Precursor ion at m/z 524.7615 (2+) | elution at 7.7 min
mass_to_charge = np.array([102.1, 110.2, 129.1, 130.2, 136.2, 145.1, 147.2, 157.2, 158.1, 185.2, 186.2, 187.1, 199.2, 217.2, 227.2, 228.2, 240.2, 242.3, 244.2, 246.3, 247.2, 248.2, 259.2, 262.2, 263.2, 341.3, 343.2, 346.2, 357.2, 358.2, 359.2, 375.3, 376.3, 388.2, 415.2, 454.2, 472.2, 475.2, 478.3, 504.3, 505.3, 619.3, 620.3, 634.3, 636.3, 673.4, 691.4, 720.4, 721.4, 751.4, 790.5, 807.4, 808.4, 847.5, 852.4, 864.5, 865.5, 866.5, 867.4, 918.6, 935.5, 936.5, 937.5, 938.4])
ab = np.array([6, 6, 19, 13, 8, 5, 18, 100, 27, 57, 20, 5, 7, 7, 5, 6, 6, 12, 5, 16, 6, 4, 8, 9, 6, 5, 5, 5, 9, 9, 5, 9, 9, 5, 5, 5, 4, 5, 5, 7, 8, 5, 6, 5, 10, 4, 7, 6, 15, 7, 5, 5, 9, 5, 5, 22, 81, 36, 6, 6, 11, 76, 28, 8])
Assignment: IAGSSEEEVK, probability 99%
Modified residues: none | Calculated monoisotopic mass: 1047.5084 Da | Precursor error: +0.0 ppm | Intensity explained: 37% | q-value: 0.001 | Measured neutral mass: 1047.508 Da | Cleavage: one end was not made by the enzyme
Assignments:
157.2 a2
185.2 b2
864.5 y8
129.1 y1-H2O
147.2 y1
246.3 y2
242.3 b3
935.5 y9
358.2 y3-NH3
375.3 y3
357.2 y3-H2O
504.3 y4
720.4 y6
228.2 y2-H2O
790.5 y7-NH3
847.5 y8-NH3
807.4 y7

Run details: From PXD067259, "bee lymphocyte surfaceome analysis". Sample organism: Apis mellifera. Conditions of this sample: material: hemocytes; extract: cell-surface tryptic shaving peptides. The digest was prepared with trypsin. MS instrument: Orbitrap Exploris 240 | fragmentation: HCD. Expect fragment mass errors of up to 0.5 m/z.